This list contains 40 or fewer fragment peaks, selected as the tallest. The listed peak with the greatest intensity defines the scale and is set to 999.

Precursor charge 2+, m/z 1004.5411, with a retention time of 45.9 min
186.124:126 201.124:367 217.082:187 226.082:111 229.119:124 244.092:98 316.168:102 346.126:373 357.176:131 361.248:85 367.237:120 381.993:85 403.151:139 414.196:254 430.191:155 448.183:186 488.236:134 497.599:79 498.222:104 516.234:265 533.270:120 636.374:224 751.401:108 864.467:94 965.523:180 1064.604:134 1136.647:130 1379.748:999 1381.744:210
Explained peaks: 361.25 = y3 +TLK, 636.37 = y5 +FQ, 751.40 = y6 +D, 965.52 = y8 +TI, 1064.60 = y9 +V, 1379.75 = y12 +PFA, 217.08 = b2 +TD, 346.13 = b3 +E, 516.23 = b5 +IG, 498.22 = b5-H2O, 488.24 = a5, 201.12 = internal-VT, 229.12 = internal-ID, 316.17 = internal-PFA
Matches:
#1 TDEIGIPFAVTIDFQTLK (confidence 99%)
Modifications: none
Matched intensity: 62%
Backbone bonds with an ion: 9 of 17
Order not shown by the fragments: T1-D2, I4-G5, P7-A9, T11-I12, F14-Q15, T16-K18

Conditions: Experimental condition: organism: Plasmodium falciparum; strain: NF54; extract: streptavidin pull-down of biotinylated proteins; method: nanoLC-MS/MS Orbitrap Exploris 480 DDA positive mode. The sample was digested using trypsin. MS/MS fragmentation: HCD.